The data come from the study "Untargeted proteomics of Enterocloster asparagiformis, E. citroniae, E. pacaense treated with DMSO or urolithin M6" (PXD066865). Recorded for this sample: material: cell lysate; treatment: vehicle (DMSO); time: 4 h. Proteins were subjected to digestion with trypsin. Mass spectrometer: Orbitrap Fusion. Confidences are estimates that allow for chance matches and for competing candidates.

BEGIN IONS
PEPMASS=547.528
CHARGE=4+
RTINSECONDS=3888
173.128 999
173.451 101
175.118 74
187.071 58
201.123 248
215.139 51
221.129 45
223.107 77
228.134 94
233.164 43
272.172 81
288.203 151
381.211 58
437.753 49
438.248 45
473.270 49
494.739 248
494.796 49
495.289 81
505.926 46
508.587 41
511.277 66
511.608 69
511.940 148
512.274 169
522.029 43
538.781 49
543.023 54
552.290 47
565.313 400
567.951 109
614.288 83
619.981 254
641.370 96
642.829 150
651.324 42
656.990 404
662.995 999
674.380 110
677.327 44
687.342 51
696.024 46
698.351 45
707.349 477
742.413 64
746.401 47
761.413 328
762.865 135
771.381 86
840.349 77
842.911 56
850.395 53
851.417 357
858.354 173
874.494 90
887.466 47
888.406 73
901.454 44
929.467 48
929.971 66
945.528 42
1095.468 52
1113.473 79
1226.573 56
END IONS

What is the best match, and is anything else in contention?
TVEGVGEDRDPSALSKEEIR
Confidence in the match: 99%

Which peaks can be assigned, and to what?
- 173.128: a2
- 175.118: y1
- 187.071: int EG
- 201.123: b2
- 288.203: y2
- 381.211: y6^2
- 437.753: y7^2
- 473.270: y8^2
- 505.926: y13^3
- 543.023: parent-H2O^4
- 565.313: y10^2
- 567.951: y15^3
- 619.981: y17^3
- 662.995: y18^3
- 674.380: y5
- 696.024: y19^3
- 761.413: y6
- 842.911: y15-NH3^2
- 851.417: y15^2
- 874.494: y7
- 929.467: y17^2
- 929.971: y17^2 M+1
- 945.528: y8